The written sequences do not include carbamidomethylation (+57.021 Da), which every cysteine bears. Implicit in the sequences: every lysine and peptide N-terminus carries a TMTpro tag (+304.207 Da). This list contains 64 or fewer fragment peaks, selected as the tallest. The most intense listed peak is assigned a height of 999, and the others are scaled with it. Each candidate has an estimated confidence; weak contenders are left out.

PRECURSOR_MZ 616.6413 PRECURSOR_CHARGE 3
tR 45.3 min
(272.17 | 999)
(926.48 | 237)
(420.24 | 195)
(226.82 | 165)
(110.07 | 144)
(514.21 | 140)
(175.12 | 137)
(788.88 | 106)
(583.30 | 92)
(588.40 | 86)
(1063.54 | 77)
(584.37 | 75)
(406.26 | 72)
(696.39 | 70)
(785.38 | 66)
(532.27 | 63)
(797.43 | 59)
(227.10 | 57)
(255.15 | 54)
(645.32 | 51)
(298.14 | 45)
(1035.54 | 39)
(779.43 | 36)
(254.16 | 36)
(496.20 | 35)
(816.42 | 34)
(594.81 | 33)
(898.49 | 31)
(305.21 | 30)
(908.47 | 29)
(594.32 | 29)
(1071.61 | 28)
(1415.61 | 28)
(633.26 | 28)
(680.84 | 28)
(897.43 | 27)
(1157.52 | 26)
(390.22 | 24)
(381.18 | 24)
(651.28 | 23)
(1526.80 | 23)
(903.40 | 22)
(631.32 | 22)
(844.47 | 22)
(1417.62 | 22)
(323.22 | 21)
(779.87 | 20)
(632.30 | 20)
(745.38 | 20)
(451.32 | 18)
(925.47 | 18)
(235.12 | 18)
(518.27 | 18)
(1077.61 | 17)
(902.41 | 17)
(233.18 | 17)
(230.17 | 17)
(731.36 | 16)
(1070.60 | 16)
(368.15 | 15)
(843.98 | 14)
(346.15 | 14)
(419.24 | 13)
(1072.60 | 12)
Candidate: N[Deamidated]YLTEHPEATDPR [almost certain, 99%]
Monoisotopic mass: 1846.9022 Da | Share of listed intensity explained: 72% | Backbone bonds with an ion: 11 of 12 | Order not shown by the fragments: P7-E8
Fragment assignments: 175.12 y1 | 272.17 y2 | 785.38 y7 | 420.24 b1 | 583.30 b2 | 696.39 b3 | 797.43 b4 | 926.48 b5 | 1063.54 b6 | 532.27 b6++ | 645.32 b8++ | 680.84 b9++ | 731.36 b10++ | 788.88 b11++ | 254.16 y2-H2O | 255.15 y2-NH3 | 779.43 b4-H2O | 908.47 b5-H2O | 779.87 b11-H2O++ | 898.49 a5 | 1035.54 a6 | 227.10 int. PE | 235.12 int. HP | 298.14 int. PEA | 368.15 int. TEH | 514.21 int. PEATD | 110.07 H immonium | 305.21 whole tag

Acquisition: The enzyme used for digestion was trypsin. For these measurements the instrument was Orbitrap Fusion Lumos.